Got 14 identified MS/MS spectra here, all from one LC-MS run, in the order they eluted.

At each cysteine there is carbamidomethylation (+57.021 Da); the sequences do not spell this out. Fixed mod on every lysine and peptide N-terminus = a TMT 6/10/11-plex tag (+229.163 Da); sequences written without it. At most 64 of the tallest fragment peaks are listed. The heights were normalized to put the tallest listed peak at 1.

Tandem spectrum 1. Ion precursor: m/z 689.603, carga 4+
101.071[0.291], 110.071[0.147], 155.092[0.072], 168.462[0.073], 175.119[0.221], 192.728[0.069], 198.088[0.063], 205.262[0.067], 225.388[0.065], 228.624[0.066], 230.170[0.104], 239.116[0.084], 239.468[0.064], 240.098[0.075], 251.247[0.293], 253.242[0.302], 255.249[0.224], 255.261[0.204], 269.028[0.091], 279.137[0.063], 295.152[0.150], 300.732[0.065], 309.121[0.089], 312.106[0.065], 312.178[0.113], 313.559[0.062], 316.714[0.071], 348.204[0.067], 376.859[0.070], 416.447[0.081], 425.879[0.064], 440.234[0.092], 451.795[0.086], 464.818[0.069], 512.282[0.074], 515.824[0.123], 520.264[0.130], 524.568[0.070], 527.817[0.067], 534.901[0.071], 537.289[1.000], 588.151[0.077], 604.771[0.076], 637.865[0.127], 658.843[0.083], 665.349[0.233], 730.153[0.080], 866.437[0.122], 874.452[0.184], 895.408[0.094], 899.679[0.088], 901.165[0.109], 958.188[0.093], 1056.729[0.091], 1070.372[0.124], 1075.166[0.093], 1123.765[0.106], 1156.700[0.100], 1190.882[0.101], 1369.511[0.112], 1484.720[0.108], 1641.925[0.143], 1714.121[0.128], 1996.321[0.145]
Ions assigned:
imm Q: 101.07
imm H: 110.07
y1: 175.12
cleaved tag: 230.17
y2-NH3: 295.15
y2: 312.18
y3: 440.23
y4-NH3: 520.26
y4: 537.29
y5: 665.35
b12++: 874.45
Peptide: SQKQQSQQGSSDSQQQPQHR, strong, 90%
Explained intensity: 34%
Taxon: Mytilus galloprovincialis

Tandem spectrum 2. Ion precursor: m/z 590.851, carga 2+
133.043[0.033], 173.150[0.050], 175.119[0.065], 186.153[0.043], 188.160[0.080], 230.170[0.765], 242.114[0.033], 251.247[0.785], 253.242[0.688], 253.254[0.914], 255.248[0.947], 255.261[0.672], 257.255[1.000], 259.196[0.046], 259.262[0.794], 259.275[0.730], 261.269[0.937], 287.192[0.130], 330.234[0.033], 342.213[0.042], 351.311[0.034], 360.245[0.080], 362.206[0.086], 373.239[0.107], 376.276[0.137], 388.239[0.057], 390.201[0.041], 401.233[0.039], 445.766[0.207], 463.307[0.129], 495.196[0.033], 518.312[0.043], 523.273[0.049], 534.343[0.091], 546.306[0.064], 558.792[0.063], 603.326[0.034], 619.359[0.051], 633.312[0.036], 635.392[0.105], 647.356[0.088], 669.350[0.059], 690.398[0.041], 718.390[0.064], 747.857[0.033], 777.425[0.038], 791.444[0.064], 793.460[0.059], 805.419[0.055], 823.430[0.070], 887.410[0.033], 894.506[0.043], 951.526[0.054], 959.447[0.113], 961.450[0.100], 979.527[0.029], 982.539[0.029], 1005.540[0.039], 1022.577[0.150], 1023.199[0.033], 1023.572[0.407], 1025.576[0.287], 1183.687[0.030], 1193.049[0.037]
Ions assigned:
cleaved tag: 230.17
a1: 259.20
b1: 287.19
a2: 360.25
y1: 376.28
b2: 388.24
y2: 463.31
a4: 518.31
y3: 534.34
b4: 546.31
a5: 619.36
y4: 635.39
b5: 647.36
a6: 690.40
b6: 718.39
a7: 777.43
y6: 793.46
b7: 805.42
y7: 894.51
Peptide: GTGTTASK, strong, 90%
Explained intensity: 17%
Taxon: Mytilus galloprovincialis

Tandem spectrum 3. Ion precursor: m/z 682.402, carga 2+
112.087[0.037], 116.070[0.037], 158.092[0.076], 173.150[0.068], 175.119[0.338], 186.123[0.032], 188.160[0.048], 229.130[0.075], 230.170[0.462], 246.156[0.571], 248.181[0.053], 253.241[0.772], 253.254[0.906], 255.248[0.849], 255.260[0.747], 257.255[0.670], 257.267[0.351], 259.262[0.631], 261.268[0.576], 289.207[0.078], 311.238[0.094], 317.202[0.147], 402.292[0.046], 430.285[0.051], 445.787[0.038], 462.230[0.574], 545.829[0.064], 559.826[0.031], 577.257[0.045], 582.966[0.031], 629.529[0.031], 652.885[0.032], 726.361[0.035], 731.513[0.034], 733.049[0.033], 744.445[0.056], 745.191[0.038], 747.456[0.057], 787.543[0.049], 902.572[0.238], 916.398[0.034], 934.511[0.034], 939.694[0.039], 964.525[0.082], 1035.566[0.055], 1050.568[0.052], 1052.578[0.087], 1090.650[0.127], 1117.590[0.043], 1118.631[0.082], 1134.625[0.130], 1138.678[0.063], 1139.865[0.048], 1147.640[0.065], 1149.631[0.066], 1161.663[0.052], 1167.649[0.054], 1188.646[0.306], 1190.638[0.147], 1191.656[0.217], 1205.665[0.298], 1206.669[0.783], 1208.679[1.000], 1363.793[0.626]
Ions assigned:
imm R-NH3: 112.09
y1-NH3: 158.09
y1: 175.12
y2-NH3: 229.13
cleaved tag: 230.17
y2: 246.16
a1: 289.21
b1: 317.20
a2: 402.29
b2: 430.29
y4: 462.23
b6++: 559.83
y5: 577.26
b3: 787.54
b4: 902.57
y6: 934.51
parent: 1363.79
Peptide: SLKDSEAR, very strong, 99%
Explained intensity: 26%

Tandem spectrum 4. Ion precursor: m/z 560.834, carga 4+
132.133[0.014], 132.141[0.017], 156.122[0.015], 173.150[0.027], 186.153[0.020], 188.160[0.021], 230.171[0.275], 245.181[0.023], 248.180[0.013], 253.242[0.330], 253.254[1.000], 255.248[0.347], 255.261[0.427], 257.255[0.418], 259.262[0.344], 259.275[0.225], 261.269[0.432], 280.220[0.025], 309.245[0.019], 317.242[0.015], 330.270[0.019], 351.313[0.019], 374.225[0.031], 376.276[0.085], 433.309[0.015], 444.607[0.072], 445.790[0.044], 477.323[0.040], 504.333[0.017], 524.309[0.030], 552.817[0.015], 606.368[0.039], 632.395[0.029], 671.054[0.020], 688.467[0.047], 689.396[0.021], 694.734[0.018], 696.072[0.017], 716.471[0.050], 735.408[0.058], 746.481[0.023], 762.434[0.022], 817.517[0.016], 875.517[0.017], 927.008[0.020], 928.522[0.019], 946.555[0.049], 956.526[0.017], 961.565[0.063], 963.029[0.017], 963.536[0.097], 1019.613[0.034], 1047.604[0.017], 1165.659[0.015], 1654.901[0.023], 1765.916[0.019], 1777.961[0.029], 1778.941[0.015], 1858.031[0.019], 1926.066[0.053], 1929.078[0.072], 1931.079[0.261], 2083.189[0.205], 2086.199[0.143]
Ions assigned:
cleaved tag: 230.17
y1: 376.28
y2: 477.32
b5++: 524.31
y3: 606.37
b2: 716.47
y4: 735.41
b3: 817.52
a5: 1019.61
b5: 1047.60
Peptide: KETTETKEETK, strong, 90%
Explained intensity: 11%
Taxon: Mytilus galloprovincialis

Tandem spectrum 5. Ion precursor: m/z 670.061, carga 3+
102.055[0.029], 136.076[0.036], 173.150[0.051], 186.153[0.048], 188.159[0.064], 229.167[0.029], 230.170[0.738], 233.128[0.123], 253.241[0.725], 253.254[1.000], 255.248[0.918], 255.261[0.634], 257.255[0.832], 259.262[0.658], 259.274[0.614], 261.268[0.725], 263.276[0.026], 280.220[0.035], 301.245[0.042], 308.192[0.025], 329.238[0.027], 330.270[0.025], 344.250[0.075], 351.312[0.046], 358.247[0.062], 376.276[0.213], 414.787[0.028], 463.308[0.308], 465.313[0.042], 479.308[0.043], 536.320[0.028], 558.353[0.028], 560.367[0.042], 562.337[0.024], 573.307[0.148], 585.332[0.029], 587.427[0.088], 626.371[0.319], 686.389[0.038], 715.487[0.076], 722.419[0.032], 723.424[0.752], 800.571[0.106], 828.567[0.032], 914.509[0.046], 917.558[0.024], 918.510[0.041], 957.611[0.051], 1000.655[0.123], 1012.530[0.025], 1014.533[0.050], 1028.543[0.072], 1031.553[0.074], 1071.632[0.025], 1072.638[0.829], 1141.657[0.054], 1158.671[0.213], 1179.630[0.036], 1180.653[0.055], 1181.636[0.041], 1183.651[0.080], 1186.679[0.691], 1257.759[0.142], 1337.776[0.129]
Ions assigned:
imm E: 102.06
imm Y: 136.08
cleaved tag: 230.17
b2++: 358.25
y1: 376.28
b3++: 414.79
y2: 463.31
b4++: 479.31
b6-NH3++: 585.33
b1: 587.43
y3: 626.37
b2: 715.49
y4: 723.42
a3: 800.57
b3: 828.57
b4: 957.61
b5: 1072.64
b6: 1186.68
Peptide: KQIEDNVPYSK, very strong, 99%
Explained intensity: 35%
Taxon: Mytilus galloprovincialis

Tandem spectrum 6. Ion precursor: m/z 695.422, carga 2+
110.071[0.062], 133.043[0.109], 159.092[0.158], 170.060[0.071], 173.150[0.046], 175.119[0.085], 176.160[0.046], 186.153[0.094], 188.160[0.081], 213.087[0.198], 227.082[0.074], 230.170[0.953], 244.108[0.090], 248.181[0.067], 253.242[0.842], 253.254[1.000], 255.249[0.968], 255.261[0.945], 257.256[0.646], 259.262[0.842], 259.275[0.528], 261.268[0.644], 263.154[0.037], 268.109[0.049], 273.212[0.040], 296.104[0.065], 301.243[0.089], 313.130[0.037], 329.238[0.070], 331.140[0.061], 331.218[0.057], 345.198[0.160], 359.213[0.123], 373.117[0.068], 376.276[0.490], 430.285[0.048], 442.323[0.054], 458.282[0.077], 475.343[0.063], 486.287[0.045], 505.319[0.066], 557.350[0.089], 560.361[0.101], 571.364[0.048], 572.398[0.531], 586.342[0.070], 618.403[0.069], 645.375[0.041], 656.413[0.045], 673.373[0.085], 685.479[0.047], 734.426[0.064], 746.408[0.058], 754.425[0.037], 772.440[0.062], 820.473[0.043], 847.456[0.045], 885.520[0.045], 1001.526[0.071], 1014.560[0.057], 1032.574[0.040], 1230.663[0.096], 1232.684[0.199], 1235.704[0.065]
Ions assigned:
cleaved tag: 230.17
a1: 331.22
b1: 359.21
y1: 376.28
y2: 505.32
b3: 586.34
y3: 618.40
a4: 645.38
b4: 673.37
b5-H2O: 754.43
b5: 772.44
b6: 885.52
b7: 1014.56
Peptide: ELNSVIEK, strong, 90%
Explained intensity: 18%

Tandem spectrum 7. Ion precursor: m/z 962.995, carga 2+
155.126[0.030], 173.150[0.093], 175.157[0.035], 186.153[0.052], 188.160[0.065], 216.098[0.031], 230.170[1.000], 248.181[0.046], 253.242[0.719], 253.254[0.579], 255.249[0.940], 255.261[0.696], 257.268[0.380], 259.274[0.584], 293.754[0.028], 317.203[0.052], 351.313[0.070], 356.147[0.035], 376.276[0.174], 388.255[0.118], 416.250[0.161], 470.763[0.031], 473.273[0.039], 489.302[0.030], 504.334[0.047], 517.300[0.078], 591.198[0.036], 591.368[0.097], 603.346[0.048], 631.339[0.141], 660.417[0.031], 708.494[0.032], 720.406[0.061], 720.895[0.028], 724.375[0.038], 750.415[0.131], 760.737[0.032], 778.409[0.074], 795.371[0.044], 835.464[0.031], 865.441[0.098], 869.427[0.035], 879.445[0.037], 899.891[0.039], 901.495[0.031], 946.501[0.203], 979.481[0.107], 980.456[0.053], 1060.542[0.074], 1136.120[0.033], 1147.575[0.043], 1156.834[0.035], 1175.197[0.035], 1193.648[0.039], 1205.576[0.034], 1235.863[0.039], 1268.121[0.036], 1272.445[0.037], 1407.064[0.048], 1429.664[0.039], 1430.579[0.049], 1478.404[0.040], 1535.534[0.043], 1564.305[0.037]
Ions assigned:
cleaved tag: 230.17
y1: 376.28
a1: 388.26
b1: 416.25
a2: 489.30
y2: 504.33
b2: 517.30
y3: 591.37
a3: 603.35
b3: 631.34
y4: 720.41
a4: 750.42
b4: 778.41
b5: 865.44
y6: 946.50
b6: 979.48
y7: 1060.54
y8: 1147.58
b8: 1205.58
Peptide: WTNFSNPEESQK, very strong, 99%
Explained intensity: 33%
Taxon: Mytilus galloprovincialis

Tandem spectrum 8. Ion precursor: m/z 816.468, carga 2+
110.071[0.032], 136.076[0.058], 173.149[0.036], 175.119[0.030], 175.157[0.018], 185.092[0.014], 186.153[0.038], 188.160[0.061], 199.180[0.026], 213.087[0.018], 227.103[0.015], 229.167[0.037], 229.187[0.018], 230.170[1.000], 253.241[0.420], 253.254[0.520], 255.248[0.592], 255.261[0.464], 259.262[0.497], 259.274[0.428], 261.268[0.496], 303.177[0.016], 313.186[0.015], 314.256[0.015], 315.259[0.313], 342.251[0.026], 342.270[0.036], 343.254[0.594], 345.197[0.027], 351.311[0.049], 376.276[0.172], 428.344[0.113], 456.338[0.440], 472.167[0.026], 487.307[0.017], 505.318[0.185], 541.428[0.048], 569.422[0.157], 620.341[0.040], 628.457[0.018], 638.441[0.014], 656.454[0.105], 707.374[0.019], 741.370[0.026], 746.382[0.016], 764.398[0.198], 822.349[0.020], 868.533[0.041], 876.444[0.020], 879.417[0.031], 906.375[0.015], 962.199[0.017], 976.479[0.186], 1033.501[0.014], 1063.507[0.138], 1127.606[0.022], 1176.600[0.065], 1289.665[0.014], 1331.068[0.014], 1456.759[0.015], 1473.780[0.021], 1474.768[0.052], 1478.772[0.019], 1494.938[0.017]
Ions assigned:
cleaved tag: 230.17
a1: 315.26
b1: 343.25
y1: 376.28
a2: 428.34
b2: 456.34
int PDGSD: 472.17
y2-H2O: 487.31
y2: 505.32
a3: 541.43
b3: 569.42
y3: 620.34
a4: 628.46
b4-H2O: 638.44
b4: 656.45
y4: 707.37
y5-H2O: 746.38
y5: 764.40
b6: 868.53
y6: 879.42
y7: 976.48
y8: 1063.51
b9: 1127.61
y9: 1176.60
y10: 1289.67
Peptide: LIISPDGSDEK, very strong, 99%
Explained intensity: 48%
Taxon: Mytilus galloprovincialis

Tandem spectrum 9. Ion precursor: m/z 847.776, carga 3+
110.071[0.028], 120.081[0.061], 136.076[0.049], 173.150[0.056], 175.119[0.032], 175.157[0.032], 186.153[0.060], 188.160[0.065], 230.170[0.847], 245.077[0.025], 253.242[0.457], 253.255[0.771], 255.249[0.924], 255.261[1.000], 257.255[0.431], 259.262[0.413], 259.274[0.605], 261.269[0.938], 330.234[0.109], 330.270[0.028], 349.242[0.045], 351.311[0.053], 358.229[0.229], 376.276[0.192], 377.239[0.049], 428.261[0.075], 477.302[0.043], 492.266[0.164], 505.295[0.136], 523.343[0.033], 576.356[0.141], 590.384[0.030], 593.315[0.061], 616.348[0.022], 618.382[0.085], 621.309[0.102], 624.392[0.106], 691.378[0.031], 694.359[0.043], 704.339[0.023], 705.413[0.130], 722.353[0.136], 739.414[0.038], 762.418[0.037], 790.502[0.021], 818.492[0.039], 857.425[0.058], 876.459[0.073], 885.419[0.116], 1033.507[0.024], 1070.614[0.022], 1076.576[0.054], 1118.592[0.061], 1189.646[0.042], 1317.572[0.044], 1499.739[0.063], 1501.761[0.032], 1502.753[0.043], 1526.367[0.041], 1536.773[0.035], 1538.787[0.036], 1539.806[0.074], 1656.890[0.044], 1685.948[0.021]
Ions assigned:
imm F: 120.08
imm Y: 136.08
cleaved tag: 230.17
a1: 349.24
y1: 376.28
b1: 377.24
b2: 492.27
y2: 523.34
a3: 593.32
b3: 621.31
y3: 624.39
a4: 694.36
b4-H2O: 704.34
b4: 722.35
y4: 739.41
a5: 857.43
b5: 885.42
b9: 1317.57
y10: 1656.89
Peptide: FDETYPYGDKQDTFK, strong, 90%
Explained intensity: 22%
Taxon: Mytilus galloprovincialis

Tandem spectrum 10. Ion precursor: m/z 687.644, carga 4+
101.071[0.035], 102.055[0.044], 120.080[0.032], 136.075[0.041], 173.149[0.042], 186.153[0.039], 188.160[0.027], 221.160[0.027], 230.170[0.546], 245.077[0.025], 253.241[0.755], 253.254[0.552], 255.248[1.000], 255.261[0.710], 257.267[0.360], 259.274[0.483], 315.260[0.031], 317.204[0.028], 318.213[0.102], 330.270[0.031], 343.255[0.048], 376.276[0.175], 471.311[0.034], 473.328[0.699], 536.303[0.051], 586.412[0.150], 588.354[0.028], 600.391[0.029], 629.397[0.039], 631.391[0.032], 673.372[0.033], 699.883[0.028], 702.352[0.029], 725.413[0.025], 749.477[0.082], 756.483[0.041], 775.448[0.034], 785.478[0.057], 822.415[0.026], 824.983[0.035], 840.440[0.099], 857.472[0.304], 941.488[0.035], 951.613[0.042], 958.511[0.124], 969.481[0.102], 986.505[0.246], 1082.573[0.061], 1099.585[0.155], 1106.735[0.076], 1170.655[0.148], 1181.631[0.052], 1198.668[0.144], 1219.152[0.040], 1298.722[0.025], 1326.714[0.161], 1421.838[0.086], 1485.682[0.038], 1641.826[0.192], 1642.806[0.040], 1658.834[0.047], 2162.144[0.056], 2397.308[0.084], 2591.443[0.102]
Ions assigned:
imm Q: 101.07
imm E: 102.06
imm Y: 136.08
cleaved tag: 230.17
a1: 315.26
b1: 343.26
y1: 376.28
b2: 471.31
y2: 473.33
y3: 586.41
int AEDK: 673.37
b4-NH3: 725.41
y4: 749.48
y9++: 775.45
y10++: 824.98
b5-NH3: 840.44
b5: 857.47
a6: 958.51
b6-NH3: 969.48
b6: 986.51
b7-NH3: 1082.57
b7: 1099.59
y5: 1106.74
b8-NH3: 1181.63
b8: 1198.67
a9: 1298.72
b9: 1326.71
y8: 1421.84
b12: 1641.83
b14: 2162.14
Peptide: LQRDDELVQAEDKYLPK, very strong, 99%
Explained intensity: 43%
Taxon: Mytilus galloprovincialis

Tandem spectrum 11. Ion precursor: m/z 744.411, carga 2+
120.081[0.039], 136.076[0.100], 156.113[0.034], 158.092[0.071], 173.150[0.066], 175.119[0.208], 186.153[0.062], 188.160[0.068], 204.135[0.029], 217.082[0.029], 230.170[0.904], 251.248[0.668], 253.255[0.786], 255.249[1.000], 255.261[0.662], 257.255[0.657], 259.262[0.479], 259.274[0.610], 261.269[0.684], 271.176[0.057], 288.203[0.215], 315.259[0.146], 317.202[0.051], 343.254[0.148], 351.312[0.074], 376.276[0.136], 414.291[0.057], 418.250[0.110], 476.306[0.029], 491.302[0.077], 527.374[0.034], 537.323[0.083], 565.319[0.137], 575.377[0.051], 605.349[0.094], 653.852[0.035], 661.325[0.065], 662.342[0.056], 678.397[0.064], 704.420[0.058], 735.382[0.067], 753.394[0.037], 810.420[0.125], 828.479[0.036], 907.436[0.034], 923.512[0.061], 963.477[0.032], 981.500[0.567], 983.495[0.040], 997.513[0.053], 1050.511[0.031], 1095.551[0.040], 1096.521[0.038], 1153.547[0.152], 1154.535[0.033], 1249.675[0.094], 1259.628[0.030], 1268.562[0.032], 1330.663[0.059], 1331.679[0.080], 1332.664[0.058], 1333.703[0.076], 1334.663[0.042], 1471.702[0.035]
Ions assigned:
imm F: 120.08
cleaved tag: 230.17
b1: 317.20
y1: 376.28
b2: 418.25
y2: 491.30
a3: 537.32
b3: 565.32
b4: 678.40
y4-H2O: 735.38
y4: 753.39
y5: 810.42
y6: 923.51
b7: 997.51
Peptide: STFIGFDDK, strong, 90%
Explained intensity: 18%
Taxon: Mytilus galloprovincialis

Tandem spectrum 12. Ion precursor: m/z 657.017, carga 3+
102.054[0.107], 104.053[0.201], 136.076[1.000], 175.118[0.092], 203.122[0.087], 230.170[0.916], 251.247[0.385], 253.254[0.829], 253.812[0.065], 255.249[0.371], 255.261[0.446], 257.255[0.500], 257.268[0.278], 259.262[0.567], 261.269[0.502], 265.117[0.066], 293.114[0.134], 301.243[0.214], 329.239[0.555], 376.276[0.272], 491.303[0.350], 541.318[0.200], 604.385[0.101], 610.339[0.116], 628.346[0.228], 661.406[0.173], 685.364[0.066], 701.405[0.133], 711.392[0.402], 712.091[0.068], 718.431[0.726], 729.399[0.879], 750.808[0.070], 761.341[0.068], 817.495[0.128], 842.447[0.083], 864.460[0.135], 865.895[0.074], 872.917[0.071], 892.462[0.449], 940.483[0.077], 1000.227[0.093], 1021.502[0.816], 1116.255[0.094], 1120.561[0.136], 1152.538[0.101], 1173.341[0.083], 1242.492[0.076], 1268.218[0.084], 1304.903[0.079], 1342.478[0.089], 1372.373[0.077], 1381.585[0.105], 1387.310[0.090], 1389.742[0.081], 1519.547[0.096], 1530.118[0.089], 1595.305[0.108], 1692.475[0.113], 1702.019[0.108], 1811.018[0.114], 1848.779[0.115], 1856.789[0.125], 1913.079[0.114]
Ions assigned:
imm E: 102.05
imm M: 104.05
imm Y: 136.08
cleaved tag: 230.17
int TY: 265.12
int YE: 293.11
a1: 301.24
b1: 329.24
y1: 376.28
y2: 491.30
b3: 541.32
y3: 604.39
b4-H2O: 610.34
b4: 628.35
y4: 661.41
y5-NH3: 701.41
b5-H2O: 711.39
y5: 718.43
b5: 729.40
y6: 817.50
a6: 864.46
b6: 892.46
b7: 1021.50
b8: 1152.54
Peptide: VPDSTYEMVGGLDK, very strong, 99%
Explained intensity: 55%
Taxon: Mytilus galloprovincialis

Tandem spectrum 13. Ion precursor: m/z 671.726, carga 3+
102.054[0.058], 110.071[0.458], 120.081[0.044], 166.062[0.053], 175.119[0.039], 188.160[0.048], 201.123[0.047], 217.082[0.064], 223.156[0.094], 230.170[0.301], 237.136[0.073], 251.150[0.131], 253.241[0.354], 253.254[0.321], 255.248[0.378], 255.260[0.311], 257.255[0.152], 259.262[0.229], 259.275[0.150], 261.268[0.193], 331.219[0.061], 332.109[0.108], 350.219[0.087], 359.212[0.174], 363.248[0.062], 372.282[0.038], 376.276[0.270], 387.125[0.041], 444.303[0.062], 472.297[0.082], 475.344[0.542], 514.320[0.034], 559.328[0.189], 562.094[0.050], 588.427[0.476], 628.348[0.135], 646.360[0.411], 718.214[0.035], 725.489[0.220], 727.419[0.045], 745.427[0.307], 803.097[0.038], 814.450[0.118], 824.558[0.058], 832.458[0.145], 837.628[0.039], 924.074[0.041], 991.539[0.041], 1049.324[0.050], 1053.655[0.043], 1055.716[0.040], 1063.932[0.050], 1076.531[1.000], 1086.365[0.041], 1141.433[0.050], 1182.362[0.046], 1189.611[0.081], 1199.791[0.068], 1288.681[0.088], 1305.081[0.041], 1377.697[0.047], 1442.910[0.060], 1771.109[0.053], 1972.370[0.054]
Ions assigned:
imm E: 102.05
imm H: 110.07
int LS: 201.12
int SE: 217.08
int HL-CO: 223.16
cleaved tag: 230.17
int VH: 237.14
int HL: 251.15
a1: 331.22
int SED: 332.11
int IVH: 350.22
b1: 359.21
y4++: 363.25
y1: 376.28
a2: 444.30
b2: 472.30
y2: 475.34
b3: 559.33
y3: 588.43
b4-H2O: 628.35
b4: 646.36
y4: 725.49
b5-H2O: 727.42
b5: 745.43
b6-H2O: 814.45
y5: 824.56
b6: 832.46
b8: 1076.53
b9: 1189.61
b10: 1288.68
Peptide: ELSSVSEDIVHLVK, very strong, 99%
Explained intensity: 65%
Taxon: Mytilus galloprovincialis

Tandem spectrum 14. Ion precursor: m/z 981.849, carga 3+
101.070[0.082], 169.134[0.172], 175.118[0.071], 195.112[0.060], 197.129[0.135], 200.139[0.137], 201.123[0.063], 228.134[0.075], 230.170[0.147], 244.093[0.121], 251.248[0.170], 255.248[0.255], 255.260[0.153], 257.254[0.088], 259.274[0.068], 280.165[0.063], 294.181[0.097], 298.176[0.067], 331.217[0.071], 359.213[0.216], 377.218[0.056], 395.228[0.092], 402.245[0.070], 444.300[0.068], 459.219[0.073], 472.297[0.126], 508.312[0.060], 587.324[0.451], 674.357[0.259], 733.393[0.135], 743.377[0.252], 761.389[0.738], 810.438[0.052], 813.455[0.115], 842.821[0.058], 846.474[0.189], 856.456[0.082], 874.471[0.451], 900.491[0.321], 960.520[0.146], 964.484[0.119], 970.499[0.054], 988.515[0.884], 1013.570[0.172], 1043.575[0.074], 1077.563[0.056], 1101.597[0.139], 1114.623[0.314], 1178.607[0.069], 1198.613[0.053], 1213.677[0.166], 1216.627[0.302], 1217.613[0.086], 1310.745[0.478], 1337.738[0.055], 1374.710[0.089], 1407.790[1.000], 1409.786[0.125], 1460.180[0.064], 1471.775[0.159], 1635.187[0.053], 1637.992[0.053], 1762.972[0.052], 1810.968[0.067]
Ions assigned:
imm Q: 101.07
int PV-CO: 169.13
y1: 175.12
int PP: 195.11
int PV: 197.13
int LN-CO: 200.14
int SL: 201.12
int LN: 228.13
cleaved tag: 230.17
int DQ: 244.09
int PVT-H2O: 280.17
int PPV: 294.18
int PVT: 298.18
a1: 331.22
b1: 359.21
int PPVT: 395.23
y3: 402.25
a2: 444.30
b2: 472.30
int PPVTL: 508.31
b3: 587.32
b4: 674.36
y6: 733.39
b5-H2O: 743.38
b5: 761.39
y8-CH4SO: 813.46
a6: 846.47
b6-H2O: 856.46
b6: 874.47
y9-CH4SO: 900.49
a7: 960.52
y9: 964.48
b7-H2O: 970.50
b7: 988.52
y10-CH4SO: 1013.57
y10: 1077.56
b8: 1101.60
y11-CH4SO: 1114.62
y11: 1178.61
b9-H2O: 1198.61
b9: 1216.63
y13-CH4SO: 1310.75
y14-CH4SO: 1407.79
y14: 1471.78
Peptide: EIDSSLNIDQQPPVTLSGSALM[+15.9949]NIR, very strong, 99%
Explained intensity: 83%
Taxon: Mytilus galloprovincialis

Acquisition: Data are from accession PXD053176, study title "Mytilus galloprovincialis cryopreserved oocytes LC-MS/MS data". The sample derives from Mytilus galloprovincialis. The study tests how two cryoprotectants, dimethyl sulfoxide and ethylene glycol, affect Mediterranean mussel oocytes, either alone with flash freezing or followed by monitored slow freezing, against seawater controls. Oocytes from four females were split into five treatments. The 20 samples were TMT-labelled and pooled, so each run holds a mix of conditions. Recorded for this sample: material: oocytes; multiplexed conditions: seawater control, DMSO 1.5 M, ethylene glycol 1.5 M, each cryoprotectant with flash freezing or monitored slow freezing; fraction: 4. Digestion protease: trypsin. The mass spectrometer used for acquisition was LTQ Orbitrap Elite.